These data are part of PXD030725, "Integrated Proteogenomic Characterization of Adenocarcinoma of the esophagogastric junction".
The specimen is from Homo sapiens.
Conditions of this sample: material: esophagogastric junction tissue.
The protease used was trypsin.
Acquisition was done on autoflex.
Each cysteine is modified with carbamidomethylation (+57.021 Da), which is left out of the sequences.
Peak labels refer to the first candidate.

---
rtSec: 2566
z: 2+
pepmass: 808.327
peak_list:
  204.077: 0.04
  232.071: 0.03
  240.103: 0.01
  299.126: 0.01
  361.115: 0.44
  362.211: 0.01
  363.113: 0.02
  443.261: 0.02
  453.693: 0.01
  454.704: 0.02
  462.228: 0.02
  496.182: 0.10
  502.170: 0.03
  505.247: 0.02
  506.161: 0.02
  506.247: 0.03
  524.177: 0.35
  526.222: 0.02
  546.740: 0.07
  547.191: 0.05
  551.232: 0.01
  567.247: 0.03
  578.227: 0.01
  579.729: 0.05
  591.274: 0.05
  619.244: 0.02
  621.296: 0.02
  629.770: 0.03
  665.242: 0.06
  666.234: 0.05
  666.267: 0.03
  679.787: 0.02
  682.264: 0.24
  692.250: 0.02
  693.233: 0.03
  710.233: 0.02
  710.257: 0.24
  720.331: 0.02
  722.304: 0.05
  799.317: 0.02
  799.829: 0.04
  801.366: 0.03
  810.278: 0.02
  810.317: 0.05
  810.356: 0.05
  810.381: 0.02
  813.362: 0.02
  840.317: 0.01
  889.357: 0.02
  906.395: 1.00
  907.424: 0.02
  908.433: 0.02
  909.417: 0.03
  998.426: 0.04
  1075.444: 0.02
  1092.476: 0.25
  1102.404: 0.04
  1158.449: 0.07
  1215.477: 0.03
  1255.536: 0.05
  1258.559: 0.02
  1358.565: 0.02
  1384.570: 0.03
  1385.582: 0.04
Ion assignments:
462.23 → y4
591.27 → y5 +E
722.30 → y6 +M
906.40 → y8 +PS
1092.48 → y9 +W
546.74 → y9(2+)
1255.54 → y10 +Y
1384.57 → y11 +E
232.07 → b2 +CA
361.12 → b3 +E
524.18 → b4 +Y
710.26 → b5 +W
889.36 → y8-NH3
1075.44 → y9-NH3
506.16 → b4-H2O
692.25 → b5-H2O
204.08 → a2
496.18 → a4
682.26 → a5
799.32 → parent-H2O(2+)
1385.58 → y11 isotope
Call: CAEYWPSMEEGTR (very strong)
Modified residues: only the fixed ones; Calculated mass: 1614.6443 Da; Intensity explained: 73%; Backbone bonds with an ion: 7 of 12; Source protein: Receptor-type tyrosine-protein phosphatase C (PTPRC, P08575); Residues: 762-774; Measured neutral mass: 1614.639 Da; Residues whose order the peaks leave open: C1-A2, P6-S7, E10-R13